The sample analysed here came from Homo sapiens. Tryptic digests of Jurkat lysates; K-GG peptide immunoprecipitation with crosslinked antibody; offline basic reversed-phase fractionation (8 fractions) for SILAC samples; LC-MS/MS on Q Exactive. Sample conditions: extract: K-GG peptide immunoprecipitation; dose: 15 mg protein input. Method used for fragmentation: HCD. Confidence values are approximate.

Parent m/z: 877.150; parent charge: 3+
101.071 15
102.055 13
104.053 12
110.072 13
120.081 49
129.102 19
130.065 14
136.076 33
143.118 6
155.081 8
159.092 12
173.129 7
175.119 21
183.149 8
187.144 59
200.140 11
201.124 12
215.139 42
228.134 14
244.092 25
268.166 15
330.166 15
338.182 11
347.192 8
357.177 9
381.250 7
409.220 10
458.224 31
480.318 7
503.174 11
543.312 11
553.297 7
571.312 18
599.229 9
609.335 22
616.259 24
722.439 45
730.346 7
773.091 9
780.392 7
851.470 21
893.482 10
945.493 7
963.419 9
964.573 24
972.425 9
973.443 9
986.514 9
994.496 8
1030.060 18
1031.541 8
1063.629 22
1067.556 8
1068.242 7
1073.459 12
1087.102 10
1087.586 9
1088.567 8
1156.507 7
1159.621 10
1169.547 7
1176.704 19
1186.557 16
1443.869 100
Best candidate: TLDQISDADNIPGLLVLKSLAYRN (0.90)
Mods: none; Backbone bonds with an ion: 9 of 23
Peak assignments: 101.071 [imm Q]; 136.076 [imm Y]; 155.081 [internal-PG]; 173.129 [internal-IS-CO]; 187.144 [a2]; 200.140 [internal-NI-CO]; 201.124 [internal-IS]; 215.139 [b2]; 228.134 [internal-NI]; 244.092 [internal-DQ]; 268.166 [internal-IPG]; 330.166 [b3]; 357.177 [internal-LDQ]; 381.250 [internal-IPGL]; 458.224 [b4]; 480.318 [internal-PGLLV]; 543.312 [a5]; 553.297 [b5-H2O]; 571.312 [b5]; 722.439 [y13²⁺]; 851.470 [y7]; 1030.060 [y19²⁺]; 1063.629 [y9]; 1073.459 [b10]; 1169.547 [b11-NH3]; 1176.704 [y10]; 1186.557 [b11]; 1443.869 [y13]